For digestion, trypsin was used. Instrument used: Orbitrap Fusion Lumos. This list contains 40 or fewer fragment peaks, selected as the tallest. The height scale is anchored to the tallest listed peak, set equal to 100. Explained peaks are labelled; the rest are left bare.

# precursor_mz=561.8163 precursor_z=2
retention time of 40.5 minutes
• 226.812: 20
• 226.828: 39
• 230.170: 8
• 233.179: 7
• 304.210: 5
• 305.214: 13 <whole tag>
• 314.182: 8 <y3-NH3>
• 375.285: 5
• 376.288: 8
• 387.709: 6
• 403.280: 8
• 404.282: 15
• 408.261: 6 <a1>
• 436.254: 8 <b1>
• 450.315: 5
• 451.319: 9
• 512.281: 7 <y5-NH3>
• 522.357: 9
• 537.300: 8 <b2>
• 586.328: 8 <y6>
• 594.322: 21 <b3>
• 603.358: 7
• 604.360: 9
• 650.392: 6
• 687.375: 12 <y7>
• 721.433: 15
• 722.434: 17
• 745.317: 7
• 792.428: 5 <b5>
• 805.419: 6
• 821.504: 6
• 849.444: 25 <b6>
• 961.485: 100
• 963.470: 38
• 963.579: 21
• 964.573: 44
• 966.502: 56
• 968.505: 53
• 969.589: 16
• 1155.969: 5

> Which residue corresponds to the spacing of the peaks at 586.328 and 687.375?
The separation is 101.047, consistent with threonine (T) at residue mass 101.048.

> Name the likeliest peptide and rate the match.
[+304.2071]-MTGPTGVR, probability 99%